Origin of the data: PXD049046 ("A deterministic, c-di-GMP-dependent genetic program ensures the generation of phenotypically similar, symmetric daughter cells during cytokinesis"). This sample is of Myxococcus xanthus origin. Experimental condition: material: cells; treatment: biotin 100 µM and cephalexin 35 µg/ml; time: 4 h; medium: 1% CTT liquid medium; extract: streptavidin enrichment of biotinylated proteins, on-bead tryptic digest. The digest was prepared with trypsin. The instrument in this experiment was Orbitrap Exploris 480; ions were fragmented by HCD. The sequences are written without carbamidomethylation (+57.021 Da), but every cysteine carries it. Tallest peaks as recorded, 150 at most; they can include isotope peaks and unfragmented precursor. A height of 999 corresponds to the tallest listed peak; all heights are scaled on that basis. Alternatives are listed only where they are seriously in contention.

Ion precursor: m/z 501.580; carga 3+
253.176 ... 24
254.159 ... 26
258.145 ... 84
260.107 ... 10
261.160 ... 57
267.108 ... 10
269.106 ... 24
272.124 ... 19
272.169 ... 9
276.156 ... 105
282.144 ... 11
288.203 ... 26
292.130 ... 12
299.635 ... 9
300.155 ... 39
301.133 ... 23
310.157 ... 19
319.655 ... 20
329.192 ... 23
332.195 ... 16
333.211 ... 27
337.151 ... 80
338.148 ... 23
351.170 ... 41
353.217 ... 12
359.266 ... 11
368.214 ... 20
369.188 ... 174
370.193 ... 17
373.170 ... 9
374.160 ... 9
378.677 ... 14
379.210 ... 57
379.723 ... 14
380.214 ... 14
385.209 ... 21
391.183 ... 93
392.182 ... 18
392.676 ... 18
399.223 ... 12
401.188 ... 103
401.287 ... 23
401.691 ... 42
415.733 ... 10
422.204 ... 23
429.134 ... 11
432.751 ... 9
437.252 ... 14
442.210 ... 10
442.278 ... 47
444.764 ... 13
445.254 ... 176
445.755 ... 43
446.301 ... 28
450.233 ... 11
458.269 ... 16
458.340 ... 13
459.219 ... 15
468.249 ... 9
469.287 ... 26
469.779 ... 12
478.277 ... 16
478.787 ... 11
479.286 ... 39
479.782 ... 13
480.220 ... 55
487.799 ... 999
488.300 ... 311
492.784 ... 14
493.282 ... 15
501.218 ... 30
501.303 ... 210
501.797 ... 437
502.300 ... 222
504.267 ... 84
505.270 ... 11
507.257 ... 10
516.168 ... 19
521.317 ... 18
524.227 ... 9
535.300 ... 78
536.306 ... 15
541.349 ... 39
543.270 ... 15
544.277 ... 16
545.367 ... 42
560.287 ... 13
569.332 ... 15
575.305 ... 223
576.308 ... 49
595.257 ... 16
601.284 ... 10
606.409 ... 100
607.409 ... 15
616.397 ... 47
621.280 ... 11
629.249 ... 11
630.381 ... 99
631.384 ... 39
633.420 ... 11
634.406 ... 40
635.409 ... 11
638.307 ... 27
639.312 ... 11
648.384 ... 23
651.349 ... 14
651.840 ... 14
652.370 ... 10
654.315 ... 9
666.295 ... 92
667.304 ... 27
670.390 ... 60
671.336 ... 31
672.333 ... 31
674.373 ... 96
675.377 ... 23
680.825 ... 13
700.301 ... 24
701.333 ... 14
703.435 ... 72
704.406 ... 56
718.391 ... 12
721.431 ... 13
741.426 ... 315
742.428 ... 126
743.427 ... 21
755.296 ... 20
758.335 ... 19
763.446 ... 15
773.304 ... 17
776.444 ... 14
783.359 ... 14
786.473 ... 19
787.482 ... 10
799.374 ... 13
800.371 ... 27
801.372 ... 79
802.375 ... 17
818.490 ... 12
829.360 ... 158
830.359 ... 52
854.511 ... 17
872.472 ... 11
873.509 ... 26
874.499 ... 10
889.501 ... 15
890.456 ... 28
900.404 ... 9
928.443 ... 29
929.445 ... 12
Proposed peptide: AAAHEWYVAIDEK
How sure: 0.99
Formula: C69H99N17O21
Matched intensity: 20%
Cleavages seen: 8 of 12
Neutral mass: 1501.718 Da
Specificity: one end was not made by the enzyme
Peaks accounted for: 276.16 y2, 391.18 y3, 504.27 y4, 575.31 y5, 674.37 y6, 680.83 y11^2, 480.22 b5, 666.30 b6, 829.36 b7, 258.15 y2-18, 373.17 y3-18, 374.16 y3-17, 638.31 a6, 801.37 a7, 300.16 internal-AID, 338.15 internal-AHE, 399.22 internal-VAID, 524.23 internal-AHEW, 505.27 y4+i, 576.31 y5+i, 639.31 a6+i, 667.30 b6+i, 675.38 y6+i, 802.38 a7+i, 830.36 b7+i